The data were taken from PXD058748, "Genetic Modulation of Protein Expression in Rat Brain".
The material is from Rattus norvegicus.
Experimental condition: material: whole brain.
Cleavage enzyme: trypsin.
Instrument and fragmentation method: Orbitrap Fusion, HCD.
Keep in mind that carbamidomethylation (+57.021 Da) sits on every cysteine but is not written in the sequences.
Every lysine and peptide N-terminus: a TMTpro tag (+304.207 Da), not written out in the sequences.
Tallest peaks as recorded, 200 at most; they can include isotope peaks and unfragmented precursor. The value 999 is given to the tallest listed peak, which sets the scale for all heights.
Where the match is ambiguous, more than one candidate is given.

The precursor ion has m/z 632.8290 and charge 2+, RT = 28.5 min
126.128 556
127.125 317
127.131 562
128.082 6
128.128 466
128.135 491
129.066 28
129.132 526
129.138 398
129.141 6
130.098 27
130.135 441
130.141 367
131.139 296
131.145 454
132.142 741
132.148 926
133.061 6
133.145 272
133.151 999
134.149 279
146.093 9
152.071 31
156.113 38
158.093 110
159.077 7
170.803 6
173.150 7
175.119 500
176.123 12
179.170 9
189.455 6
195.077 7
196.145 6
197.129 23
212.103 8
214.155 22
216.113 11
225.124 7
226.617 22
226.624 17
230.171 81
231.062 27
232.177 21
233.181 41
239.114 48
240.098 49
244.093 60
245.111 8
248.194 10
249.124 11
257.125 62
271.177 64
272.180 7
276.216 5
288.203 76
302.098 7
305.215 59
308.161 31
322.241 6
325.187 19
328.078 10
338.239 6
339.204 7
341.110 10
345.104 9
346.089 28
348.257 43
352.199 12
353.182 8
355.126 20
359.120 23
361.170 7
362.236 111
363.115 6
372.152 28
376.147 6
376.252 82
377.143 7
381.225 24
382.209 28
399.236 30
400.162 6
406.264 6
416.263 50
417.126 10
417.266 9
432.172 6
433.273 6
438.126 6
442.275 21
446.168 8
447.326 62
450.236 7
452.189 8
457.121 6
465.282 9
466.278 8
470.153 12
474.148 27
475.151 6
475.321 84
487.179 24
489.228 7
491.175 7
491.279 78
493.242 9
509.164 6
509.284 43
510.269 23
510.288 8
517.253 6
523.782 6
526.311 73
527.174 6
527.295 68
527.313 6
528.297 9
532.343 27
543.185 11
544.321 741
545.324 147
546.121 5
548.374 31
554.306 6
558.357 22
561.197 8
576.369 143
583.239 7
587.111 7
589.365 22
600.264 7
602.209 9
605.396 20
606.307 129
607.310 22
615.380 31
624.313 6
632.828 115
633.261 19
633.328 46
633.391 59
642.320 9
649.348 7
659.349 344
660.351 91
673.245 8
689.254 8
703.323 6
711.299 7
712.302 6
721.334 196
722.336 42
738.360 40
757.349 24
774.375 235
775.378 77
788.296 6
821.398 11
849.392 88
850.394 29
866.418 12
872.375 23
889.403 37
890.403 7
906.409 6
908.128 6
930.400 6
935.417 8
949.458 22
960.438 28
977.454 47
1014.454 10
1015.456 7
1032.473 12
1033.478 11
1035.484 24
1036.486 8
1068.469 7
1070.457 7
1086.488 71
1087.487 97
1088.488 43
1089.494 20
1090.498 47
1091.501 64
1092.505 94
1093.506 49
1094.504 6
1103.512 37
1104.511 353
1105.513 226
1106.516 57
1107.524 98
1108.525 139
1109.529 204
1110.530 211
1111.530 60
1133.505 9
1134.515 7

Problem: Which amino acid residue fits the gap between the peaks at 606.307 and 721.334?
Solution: The interval measures 115.027 and matches aspartate (D), residue mass 115.027.

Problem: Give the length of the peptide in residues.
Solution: Residues: 8.

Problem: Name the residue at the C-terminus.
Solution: It is arginine (R).

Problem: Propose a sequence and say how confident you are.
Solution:
1. ADDDQQIR, probability 99%

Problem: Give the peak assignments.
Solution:
- y1, 175.119
- y2, 288.203
- y3, 416.263
- y4, 544.321
- y5, 659.349
- y6, 774.375
- y7, 889.403
- b1, 376.252
- b2, 491.279
- b3, 606.307
- b4, 721.334
- b5, 849.392
- b6, 977.454
- y1-NH3, 158.093
- y2-NH3, 271.177
- y3-NH3, 399.236
- y4-H2O, 526.311
- y4-NH3, 527.295
- y5-NH3, 642.320
- y6-NH3, 757.349
- y7-NH3, 872.375
- b4-H2O, 703.323
- a1, 348.257
- a5, 821.398
- a6, 949.458
- precursor-NH3 2+, 624.313
- precursor 2+, 632.828
- DD internal, 231.062
- DQ internal, 244.093
- QQ internal, 257.125
- DDD internal, 346.089
- DDQ internal, 359.120
- DQQ internal, 372.152
- DDDQ internal, 474.148
- DDQQ internal, 487.179
- tag ion, 305.215
- tag reporter, 126.128
- tag reporter, 127.125
- tag reporter, 127.131
- tag reporter, 128.128
- tag reporter, 128.135
- tag reporter, 129.132
- tag reporter, 129.138
- tag reporter, 129.141
- tag reporter, 130.135
- tag reporter, 130.141
- tag reporter, 131.139
- tag reporter, 131.145
- tag reporter, 132.142
- tag reporter, 132.148
- tag reporter, 133.145
- tag reporter, 133.151
- tag reporter, 134.149
- y1 isotope, 176.123
- y2-NH3 isotope, 272.180
- y3 isotope, 417.266
- DDDQ internal isotope, 475.151
- y4-H2O isotope, 527.313
- y4-NH3 isotope, 528.297
- y4 isotope, 545.324
- b3 isotope, 607.310
- precursor 2+ isotope, 633.328
- y5 isotope, 660.351
- b4 isotope, 722.336
- y6 isotope, 775.378
- b5 isotope, 850.394
- y7 isotope, 890.403

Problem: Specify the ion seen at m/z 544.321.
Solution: The ion y4 accounts for m/z 544.321: the last 4 residues (QQIR), charge 1+.

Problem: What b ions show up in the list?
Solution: b1, b2, b3, b4, b5 and b6.